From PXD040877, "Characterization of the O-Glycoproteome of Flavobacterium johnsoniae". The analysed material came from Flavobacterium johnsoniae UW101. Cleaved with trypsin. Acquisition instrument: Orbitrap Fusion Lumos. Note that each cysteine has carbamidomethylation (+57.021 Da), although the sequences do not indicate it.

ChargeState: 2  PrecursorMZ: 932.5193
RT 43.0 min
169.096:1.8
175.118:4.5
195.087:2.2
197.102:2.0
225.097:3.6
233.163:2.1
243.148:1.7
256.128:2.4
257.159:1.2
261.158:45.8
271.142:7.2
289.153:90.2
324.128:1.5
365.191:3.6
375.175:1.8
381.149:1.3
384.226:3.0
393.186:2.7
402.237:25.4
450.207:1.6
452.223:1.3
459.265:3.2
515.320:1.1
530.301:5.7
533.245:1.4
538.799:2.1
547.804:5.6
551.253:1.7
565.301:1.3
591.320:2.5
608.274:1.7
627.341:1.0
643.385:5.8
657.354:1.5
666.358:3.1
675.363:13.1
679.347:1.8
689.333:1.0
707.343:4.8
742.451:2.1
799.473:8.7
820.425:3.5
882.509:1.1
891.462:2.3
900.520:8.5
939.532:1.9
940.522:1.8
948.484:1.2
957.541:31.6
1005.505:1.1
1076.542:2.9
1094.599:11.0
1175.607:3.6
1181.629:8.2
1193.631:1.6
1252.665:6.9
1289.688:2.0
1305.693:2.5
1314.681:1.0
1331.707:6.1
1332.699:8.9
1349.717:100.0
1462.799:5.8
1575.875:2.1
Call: (ac)-VFLIPASHGTGVIAGGAVR (highly likely)
PTMs: acetylation on the N-terminus; Calculated monoisotopic mass: 1863.0367 Da; Matched intensity: 90%; Protein: Small ribosomal subunit protein uS5 (rpsE, A5FN04); Residues: 100-118; Taxon: Flavobacterium johnsoniae
Annotated peaks: internal PA (169.10) | y1 (175.12) | internal HG (195.09) | internal SH-CO (197.10) | internal SH (225.10) | internal PAS (256.13) | y2-NH3 (257.16) | a2 (261.16) | b2-H2O (271.14) | b2 (289.15) | b3-H2O (384.23) | internal PASH (393.19) | b3 (402.24) | internal PASHG (450.21) | y5 (459.27) | b4 (515.32) | y6 (530.30) | y12-H2O^2 (538.80) | y12^2 (547.80) | internal PASHGT (551.25) | y13^2 (591.32) | y7 (643.39) | y15-H2O^2 (666.36) | y15^2 (675.36) | y8 (742.45) | y9 (799.47) | y10-H2O (882.51) | y10 (900.52) | y11-H2O (939.53) | y11-NH3 (940.52) | y11 (957.54) | y12 (1094.60) | y13 (1181.63) | y14 (1252.67) | y15-H2O (1331.71) | y15-NH3 (1332.70) | y15 (1349.72) | b15 (1462.80) | y17 (1575.88)